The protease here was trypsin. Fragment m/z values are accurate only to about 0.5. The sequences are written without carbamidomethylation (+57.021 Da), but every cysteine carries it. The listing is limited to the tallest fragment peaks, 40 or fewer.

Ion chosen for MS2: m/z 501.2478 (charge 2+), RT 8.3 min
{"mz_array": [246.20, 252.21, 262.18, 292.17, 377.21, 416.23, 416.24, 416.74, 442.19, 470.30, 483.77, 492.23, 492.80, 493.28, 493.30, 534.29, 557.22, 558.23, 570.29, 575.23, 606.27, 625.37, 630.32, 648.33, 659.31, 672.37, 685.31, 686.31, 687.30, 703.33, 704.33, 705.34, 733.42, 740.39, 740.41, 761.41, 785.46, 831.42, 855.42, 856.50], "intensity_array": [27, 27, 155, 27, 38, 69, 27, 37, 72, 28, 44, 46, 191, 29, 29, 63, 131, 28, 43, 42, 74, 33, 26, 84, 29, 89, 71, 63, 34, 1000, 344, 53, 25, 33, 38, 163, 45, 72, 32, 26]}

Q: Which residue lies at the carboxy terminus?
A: K = lysine.

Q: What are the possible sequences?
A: GLKPNDDDK, probability 99%

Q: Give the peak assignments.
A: 262.18 [y2]; 377.21 [y3]; 416.23 [y7^2]; 606.27 [y5]; 625.37 [b6]; 685.31 [y6-H2O]; 703.33 [y6]; 704.33 [y6 M+1]; 740.41 [b7]; 831.42 [y7]; 855.42 [b8]

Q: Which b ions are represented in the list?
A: b6, b7 and b8.

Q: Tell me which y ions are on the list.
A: y2, y3, y5, y6 and y7.

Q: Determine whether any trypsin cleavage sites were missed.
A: No.